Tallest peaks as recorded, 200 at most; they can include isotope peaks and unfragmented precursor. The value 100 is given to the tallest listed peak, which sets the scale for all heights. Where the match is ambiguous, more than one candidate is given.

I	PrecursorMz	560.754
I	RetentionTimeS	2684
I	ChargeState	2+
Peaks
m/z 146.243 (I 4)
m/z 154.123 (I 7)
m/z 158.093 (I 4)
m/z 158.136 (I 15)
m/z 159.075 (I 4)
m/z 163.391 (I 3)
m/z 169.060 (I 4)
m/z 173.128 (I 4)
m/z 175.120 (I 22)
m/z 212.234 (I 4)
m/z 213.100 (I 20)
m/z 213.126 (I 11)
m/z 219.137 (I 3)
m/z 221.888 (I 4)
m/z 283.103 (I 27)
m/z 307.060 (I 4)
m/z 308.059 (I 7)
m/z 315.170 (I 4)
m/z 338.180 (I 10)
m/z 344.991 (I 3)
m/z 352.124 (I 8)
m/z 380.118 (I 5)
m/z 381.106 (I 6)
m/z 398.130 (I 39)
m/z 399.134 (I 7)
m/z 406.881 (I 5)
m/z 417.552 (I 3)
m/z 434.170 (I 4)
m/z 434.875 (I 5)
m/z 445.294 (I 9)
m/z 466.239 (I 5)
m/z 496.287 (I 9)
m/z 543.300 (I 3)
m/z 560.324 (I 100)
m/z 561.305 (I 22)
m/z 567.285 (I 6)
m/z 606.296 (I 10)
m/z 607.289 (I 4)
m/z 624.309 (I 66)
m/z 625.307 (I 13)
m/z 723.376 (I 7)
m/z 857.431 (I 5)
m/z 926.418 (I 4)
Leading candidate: [-17.0265]-QGNDVGTQYR, 99%
Mods: cyclisation to pyroglutamate on the N-terminus; Intensity explained: 44%; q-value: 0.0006; Stretches of unproven order: Q1-G2
Matched peaks:
| m/z | ion |
|---|---|
| 175.12 | y1 |
| 338.18 | y2 |
| 466.24 | y3 |
| 567.29 | y4 |
| 624.31 | y5 |
| 723.38 | y6 |
| 169.06 | b2 |
| 283.10 | b3 |
| 398.13 | b4 |
| 158.09 | y1-NH3 |
| 606.30 | y5-H2O |
| 607.29 | y5-NH3 |
| 380.12 | b4-H2O |
| 381.11 | b4-NH3 |
| 159.08 | internal GT |
| 399.13 | b4 M+1 |

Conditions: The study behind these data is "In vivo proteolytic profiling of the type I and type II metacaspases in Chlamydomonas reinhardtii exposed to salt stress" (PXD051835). This sample is of Chlamydomonas reinhardtii origin. Recorded for this sample: material: cells; extract: N-terminal peptides enriched by strong cation exchange; mix: wild type (light label) and metacaspase mutant (heavy label). Digestion of the proteins employed trypsin. Which instrument and fragmentation? Q Exactive HF and HCD.